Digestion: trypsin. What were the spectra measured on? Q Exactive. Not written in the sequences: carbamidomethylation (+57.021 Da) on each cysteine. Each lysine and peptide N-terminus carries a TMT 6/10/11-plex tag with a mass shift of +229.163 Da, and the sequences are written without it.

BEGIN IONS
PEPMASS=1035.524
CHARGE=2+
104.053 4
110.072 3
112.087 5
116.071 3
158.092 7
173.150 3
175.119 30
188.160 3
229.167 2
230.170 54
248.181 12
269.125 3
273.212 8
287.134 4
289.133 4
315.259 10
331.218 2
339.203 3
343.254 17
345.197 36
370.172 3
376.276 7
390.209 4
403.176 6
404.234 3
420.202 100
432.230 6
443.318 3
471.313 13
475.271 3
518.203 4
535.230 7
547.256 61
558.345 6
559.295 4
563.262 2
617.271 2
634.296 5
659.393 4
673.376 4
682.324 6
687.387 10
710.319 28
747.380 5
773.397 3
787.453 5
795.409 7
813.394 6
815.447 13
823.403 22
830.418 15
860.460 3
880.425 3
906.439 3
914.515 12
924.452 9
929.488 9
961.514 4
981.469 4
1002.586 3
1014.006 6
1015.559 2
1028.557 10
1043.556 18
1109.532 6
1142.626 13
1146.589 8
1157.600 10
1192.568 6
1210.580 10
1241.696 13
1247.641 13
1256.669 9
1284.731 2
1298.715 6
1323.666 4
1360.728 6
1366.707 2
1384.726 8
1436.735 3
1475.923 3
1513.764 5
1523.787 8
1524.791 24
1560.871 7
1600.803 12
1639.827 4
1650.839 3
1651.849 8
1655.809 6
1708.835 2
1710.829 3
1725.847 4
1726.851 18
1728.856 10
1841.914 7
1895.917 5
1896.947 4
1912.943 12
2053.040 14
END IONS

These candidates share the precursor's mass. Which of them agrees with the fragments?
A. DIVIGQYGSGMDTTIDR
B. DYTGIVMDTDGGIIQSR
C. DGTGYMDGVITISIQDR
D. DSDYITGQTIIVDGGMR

Best fit: D

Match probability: 0.99
Peaks accounted for:
y1	175.119
y4	420.202
y5	535.230
y6	634.296
y7	747.380
y8	860.460
y9	961.514
y11	1146.589
y12	1247.641
y13	1360.728
y14	1523.787
y16	1725.847
b1	345.197
b2	432.230
b3	547.256
b4	710.319
b5	823.403
b6	924.452
b7	981.469
b8	1109.532
b9	1210.580
b10	1323.666
b11	1436.735
b13	1650.839
b16	1895.917
y1-NH3	158.092
y2-NH3	289.133
y4-NH3	403.176
y5-NH3	518.203
y6-NH3	617.271
y16-NH3	1708.835
b6-H2O	906.439
b9-H2O	1192.568
a2	404.234
a4	682.324
a5	795.409
internal TGQ-H2O	269.125
internal TGQ	287.134
imm(M)	104.053
imm(R-NH3)	112.087
whole tag	230.170